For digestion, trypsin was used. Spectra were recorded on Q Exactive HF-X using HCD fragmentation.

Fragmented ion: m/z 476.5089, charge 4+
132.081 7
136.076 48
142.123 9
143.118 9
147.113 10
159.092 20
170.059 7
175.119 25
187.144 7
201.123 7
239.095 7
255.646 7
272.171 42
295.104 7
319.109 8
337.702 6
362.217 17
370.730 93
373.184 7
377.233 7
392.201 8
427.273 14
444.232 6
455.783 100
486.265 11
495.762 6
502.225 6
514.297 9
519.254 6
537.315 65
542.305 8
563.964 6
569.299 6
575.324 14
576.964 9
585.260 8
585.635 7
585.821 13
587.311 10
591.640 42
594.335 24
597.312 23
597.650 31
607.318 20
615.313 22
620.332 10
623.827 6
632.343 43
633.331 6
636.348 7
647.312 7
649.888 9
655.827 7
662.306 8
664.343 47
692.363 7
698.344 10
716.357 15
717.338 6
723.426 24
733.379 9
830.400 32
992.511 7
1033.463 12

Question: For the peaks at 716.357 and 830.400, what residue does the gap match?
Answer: The gap is 114.043, which matches asparagine (N), residue mass 114.043.

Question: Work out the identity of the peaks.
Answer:
175.12: y1+
370.73: y6++
427.27: y7++
455.78: y8++
537.32: y9++
594.34: y10++
597.31: y15+++
486.27: b4+
615.31: b5+
716.36: b6+
830.40: b7+
723.43: y6-NH3+
362.22: y6-NH3++
585.82: y10-NH3++
636.35: y11-NH3++
698.34: b6-H2O+
1033.46: b9-NH3+
187.14: a2+
587.31: a5+
373.18: TRD internal
502.23: TRDE internal
136.08: imm. Y
597.65: y15+++ M+1

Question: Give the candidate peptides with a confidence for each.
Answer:
- LTRDETNYGIPQRALR (prob. 99%)